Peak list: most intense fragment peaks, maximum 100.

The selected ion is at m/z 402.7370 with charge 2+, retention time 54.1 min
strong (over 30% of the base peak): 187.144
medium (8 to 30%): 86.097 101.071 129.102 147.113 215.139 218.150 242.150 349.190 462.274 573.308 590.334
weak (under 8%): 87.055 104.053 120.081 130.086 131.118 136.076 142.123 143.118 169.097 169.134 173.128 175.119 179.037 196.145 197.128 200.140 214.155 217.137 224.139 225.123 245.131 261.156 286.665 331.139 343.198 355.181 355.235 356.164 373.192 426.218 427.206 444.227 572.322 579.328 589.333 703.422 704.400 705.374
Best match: TLQIMAK - confident, 99%
Mods: none; Molecular formula: C35H65N9O10S; Error: +2.4 ppm; Observed mass: 803.459 Da
Explained peaks: 147.113: y1 | 218.150: y2 | 349.190: y3 | 462.274: y4 | 590.334: y5 | 703.422: y6 | 215.139: b2 | 343.198: b3 | 129.102: y1-18 | 130.086: y1-17 | 200.140: y2-18 | 573.308: y5-17 | 197.128: b2-18 | 187.144: a2 | 214.155: int LQ-28 | 217.137: int IM-28 | 242.150: int LQ | 245.131: int IM | 355.235: int LQI | 373.192: int QIM | 444.227: int QIMA | 86.097: imm L/I | 101.071: imm Q | 104.053: imm M

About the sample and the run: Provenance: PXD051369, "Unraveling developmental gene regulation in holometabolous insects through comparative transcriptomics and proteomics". The analysed material came from Bombyx mori. Experimental condition: material: whole animal; time: egg, freshly laid (white); stage: egg. Protein digestion was performed with trypsin. Measured on Orbitrap Exploris 480 (HCD).